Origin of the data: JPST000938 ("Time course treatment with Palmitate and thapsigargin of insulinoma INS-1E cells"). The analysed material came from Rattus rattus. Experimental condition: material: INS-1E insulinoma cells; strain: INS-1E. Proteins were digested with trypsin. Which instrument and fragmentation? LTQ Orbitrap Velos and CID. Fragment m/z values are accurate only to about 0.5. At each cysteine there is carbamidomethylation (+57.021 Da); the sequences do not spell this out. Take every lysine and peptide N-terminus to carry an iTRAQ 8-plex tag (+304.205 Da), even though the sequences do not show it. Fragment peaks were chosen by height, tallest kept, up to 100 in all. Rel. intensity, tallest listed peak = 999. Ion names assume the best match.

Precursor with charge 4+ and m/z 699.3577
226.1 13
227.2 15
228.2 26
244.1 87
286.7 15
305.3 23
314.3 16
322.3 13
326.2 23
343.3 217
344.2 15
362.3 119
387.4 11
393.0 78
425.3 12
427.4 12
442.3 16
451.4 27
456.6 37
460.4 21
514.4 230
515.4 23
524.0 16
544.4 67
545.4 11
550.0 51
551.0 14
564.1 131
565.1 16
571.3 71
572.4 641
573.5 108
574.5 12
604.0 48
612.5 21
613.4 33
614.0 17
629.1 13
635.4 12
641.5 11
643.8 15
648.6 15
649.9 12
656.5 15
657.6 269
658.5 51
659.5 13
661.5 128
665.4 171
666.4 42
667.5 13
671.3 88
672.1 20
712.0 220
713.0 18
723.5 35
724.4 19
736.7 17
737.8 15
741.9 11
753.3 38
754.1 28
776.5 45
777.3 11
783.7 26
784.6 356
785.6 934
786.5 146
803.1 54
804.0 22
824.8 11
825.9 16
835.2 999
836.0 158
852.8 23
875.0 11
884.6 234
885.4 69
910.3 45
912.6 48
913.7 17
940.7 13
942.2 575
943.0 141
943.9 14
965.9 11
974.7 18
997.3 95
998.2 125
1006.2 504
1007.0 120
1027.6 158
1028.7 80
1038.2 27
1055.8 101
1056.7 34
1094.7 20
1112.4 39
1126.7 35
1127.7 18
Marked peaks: [(460.4, "y3"), (604.0, "y9^2"), (661.5, "y10^2"), (712.0, "y11^2"), (785.6, "y12^2"), (835.2, "y13^2"), (942.2, "y15^2"), (1006.2, "y16^2"), (671.3, "y16^3"), (1055.8, "y17^2"), (362.3, "b1"), (572.4, "b3"), (343.3, "b4^2"), (784.6, "b5"), (912.6, "b6"), (1027.6, "b7"), (514.4, "b7^2"), (1126.7, "b8"), (564.1, "b8^2"), (544.4, "a3"), (657.6, "a4"), (884.6, "y14^2 or a6"), (573.5, "b3 13C"), (913.7, "b6 13C"), (1028.7, "b7 13C"), (1127.7, "b8 13C")]
Rank 1: GPLLVQDVVFTDEM(+15.99)AHFDRER
Match probability: 99%
Could also be: n/a
Elemental formula: C116[13C]7H192N33[15N]O38S
Precursor error: -1.6 ppm
Bonds covered: 12 of 20
Precursor neutral mass: 2793.402 Da
Residues the ladder does not order: P2-L3, E13-D18, R19-R21